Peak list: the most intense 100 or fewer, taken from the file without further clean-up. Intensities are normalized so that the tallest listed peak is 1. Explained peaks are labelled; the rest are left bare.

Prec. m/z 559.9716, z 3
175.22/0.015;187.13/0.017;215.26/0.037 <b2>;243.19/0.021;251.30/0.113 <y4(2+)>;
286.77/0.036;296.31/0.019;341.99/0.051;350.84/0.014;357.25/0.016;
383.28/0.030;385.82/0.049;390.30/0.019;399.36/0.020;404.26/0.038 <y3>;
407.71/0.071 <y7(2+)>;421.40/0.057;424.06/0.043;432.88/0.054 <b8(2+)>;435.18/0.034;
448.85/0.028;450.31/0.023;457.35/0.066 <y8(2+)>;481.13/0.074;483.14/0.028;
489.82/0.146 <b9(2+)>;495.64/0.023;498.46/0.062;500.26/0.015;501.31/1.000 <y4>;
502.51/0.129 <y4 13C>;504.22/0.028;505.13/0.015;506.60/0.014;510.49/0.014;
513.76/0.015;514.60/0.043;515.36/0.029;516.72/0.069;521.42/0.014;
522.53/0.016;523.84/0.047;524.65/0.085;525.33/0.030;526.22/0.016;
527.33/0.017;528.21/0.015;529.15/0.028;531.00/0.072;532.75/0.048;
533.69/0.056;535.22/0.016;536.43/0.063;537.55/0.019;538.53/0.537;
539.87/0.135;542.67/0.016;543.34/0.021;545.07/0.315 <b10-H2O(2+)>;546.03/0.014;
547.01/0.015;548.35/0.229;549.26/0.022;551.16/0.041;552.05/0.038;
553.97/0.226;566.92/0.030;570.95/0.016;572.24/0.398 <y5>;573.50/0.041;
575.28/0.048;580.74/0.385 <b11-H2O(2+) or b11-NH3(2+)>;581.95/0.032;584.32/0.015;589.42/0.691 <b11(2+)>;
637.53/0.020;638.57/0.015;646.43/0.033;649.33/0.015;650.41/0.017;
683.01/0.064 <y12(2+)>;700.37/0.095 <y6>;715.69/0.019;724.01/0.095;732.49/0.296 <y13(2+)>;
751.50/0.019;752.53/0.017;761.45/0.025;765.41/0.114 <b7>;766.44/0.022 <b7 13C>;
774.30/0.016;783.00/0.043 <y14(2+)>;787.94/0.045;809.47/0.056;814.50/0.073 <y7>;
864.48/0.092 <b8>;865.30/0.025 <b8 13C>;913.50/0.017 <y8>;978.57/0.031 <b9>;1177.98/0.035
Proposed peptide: LTVSHVQVNQAPTQR
Certainty: confident
PTMs: none
Intensity explained: 56%
Bonds covered: 9 of 14
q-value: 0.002
From protein: 60S ribosomal protein L17 (PAPYR_9560, A0ABQ8UDM6)
Measured neutral mass: 1676.893 Da

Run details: The sample comes from Paratrimastix pyriformis. Experimental condition: material: cells; tmt channels: differential centrifugation subcellular fractions (LOPIT). The proteins underwent trypsin digestion. Run on Orbitrap Fusion, fragmented with CID. MS2 resolution: low (0.5 m/z tolerance).